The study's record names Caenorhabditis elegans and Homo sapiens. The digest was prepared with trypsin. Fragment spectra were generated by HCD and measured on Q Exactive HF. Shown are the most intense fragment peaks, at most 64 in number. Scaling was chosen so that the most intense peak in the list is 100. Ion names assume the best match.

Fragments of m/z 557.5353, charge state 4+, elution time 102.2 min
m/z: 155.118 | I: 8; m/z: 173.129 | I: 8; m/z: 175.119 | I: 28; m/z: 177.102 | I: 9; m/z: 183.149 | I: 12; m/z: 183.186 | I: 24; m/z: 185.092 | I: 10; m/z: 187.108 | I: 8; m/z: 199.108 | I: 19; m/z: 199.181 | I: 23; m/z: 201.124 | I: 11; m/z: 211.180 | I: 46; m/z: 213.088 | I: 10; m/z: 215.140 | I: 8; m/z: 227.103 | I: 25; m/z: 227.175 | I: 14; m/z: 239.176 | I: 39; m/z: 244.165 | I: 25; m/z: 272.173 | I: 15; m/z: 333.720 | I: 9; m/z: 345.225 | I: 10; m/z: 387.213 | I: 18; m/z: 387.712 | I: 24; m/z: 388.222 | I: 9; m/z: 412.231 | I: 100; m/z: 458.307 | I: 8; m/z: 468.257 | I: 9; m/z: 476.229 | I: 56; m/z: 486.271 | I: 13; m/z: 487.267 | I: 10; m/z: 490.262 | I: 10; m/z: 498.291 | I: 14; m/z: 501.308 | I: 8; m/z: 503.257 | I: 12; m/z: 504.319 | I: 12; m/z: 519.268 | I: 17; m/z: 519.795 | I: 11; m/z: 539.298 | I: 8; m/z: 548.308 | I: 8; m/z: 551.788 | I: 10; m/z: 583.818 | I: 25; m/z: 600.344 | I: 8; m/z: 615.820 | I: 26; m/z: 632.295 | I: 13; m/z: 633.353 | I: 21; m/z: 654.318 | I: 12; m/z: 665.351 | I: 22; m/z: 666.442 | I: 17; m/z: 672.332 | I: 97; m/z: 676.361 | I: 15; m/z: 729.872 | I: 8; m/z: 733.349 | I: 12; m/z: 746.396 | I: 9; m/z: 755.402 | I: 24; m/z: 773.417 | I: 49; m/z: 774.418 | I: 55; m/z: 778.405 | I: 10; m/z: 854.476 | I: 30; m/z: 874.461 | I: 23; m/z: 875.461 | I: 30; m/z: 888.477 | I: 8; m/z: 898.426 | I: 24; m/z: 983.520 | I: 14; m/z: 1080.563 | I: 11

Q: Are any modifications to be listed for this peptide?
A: Yes, list oxidation on M18.

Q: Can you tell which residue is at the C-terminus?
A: Arginine, i.e. R.

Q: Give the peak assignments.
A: 175.119 [y1 +R], 476.229 [y4 +PGM(ox)], 487.267 [y8++], 551.788 [y9++ +E], 615.820 [y10++ +Q], 665.351 [y11++ +V], 729.872 [y12++ +E], 778.405 [y13++ +P], 519.268 [y13+++], 486.271 [b4], 672.332 [b6 +AD], 898.426 [b8 +PE], 412.231 [y4-CH4SO], 583.818 [y10-CH4SO++], 633.353 [y11-CH4SO++], 746.396 [y13-CH4SO++], 468.257 [b4-H2O], 539.298 [b5-H2O], 654.318 [b6-H2O]

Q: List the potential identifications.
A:
- ERSLADPEVQEILRDPGM(ox)R, very strong

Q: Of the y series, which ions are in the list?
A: y1, y4, y8, y9, y10, y11, y12 and y13.

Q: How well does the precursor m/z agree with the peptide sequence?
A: Error +2.6 ppm vs. calculated m/z 557.5338.

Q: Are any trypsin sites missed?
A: Total missed: 2 (after R2 and R14).